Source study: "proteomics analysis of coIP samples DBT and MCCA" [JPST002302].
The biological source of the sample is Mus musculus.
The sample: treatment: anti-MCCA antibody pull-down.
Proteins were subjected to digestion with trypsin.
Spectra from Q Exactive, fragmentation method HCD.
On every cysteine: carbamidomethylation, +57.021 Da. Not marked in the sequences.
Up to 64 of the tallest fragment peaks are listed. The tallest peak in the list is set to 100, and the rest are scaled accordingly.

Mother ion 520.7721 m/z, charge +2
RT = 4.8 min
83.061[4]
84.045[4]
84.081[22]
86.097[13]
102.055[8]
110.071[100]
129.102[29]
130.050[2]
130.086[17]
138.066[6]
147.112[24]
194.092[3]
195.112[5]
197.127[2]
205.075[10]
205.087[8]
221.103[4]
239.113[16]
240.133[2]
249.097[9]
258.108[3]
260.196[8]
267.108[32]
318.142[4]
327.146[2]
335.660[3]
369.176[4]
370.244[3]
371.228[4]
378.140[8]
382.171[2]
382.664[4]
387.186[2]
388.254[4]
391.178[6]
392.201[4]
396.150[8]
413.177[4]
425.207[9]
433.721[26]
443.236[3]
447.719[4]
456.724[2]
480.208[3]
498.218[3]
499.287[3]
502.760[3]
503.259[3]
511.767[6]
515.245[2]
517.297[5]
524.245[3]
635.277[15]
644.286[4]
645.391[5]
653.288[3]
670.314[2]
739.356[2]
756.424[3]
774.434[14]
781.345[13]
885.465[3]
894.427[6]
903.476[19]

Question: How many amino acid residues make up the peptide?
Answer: 8 residues long.

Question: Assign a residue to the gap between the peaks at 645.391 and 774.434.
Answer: The residue mass of glutamate (E) is 129.043, which matches the gap of 129.043.

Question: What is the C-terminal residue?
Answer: Lysine, symbol K.

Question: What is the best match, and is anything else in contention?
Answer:
- HEEKEQIK, probability 99%

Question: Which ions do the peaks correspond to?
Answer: 84.05: immonium E-H2O, 84.08: immonium K-NH3, 86.10: immonium L/I, 102.06: immonium E, 110.07: immonium H, 129.10: y1-H2O+, 130.09: y1-NH3+, 147.11: y1+, 239.11: a2+, 249.10: b2-H2O+, 258.11: int. EQ, 260.20: y2+, 267.11: b2+, 318.14: b5-H2O++, 327.15: b5++, 369.18: int. EEK-H2O, 370.24: y3-H2O+, 371.23: y3-NH3+, 378.14: b3-H2O+, 382.17: b6-H2O++, 382.66: b6-NH3++, 387.19: int. EEK, 388.25: y3+, 391.18: b6++, 396.15: b3+, 443.24: y7-H2O++, 447.72: b7++, 499.29: y4-H2O+, 511.77: parent-H2O++, 515.25: int. EKEQ, 517.30: y4+, 524.25: b4+, 635.28: b5-H2O+, 645.39: y5+, 653.29: b5+, 756.42: y6-H2O+, 774.43: y6+, 781.35: b6+, 885.47: y7-H2O+, 894.43: b7+, 903.48: y7+

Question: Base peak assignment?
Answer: It is immonium H at m/z 110.071: the immonium ion of histidine.

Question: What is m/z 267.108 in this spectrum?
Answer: m/z: 267.108 | Ion: b2+ | Description: the first 2 residues (HE), charge 1+

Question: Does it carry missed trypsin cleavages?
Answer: Yes; the enzyme missed 1, after K4.